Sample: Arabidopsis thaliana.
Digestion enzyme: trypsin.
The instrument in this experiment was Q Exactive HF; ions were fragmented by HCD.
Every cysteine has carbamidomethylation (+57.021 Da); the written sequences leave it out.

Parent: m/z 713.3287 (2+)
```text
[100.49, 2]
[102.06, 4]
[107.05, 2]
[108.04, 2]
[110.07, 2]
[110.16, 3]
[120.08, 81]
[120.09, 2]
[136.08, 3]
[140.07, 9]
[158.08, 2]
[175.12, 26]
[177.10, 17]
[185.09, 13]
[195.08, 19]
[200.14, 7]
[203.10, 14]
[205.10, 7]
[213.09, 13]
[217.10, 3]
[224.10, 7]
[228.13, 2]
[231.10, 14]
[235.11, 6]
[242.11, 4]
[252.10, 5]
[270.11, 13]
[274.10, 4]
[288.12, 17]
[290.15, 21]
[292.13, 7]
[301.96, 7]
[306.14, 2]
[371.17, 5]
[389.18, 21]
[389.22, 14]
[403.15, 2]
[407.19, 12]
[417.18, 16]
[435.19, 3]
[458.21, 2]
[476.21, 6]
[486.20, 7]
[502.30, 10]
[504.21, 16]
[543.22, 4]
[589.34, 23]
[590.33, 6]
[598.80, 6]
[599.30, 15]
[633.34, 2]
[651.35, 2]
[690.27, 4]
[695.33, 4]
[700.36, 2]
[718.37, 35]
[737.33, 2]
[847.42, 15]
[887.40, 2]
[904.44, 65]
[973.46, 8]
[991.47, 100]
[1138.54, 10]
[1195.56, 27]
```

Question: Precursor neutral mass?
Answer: With 1.00728 as the proton mass, (m/z − 1.00728) × 2 = 1424.643 Da.

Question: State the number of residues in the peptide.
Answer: Its length is 13 residues.

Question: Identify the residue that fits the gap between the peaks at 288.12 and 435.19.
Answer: Gap of 147.07 observed, consistent with residue mass 147.07 for phenylalanine (F).

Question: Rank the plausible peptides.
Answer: ETGFSGEESIVDR
Confidence: very strong, 99%

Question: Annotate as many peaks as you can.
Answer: 102.06: a1, 120.08: imm F, 175.12: y1, 177.10: int GF-CO, 203.10: a2, 205.10: int GF, 213.09: b2-H2O, 217.10: int FS-H2O, 231.10: b2, 235.11: int FS, 270.11: b3-H2O, 274.10: int SGE, 288.12: b3, 290.15: y2, 292.13: int GFS, 306.14: int TGF, 403.15: int SGEE, 407.19: a4, 417.18: b4-H2O, 435.19: b4, 502.30: y4, 504.21: b5-H2O, 589.34: y5, 690.27: b7-H2O, 700.36: y6-H2O, 718.37: y6, 847.42: y7, 904.44: y8, 973.46: y9-H2O, 991.47: y9, 1138.54: y10, 1195.56: y11

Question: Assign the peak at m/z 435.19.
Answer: The peak at m/z 435.19 belongs to b4, i.e. the first 4 residues (ETGF), charge 1+.

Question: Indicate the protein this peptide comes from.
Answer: Uncharacterized protein (AN1_LOCUS793, A0A654E9J1), residues 535 to 547 (other genes whose proteins hold it: 2).

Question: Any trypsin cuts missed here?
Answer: No, none.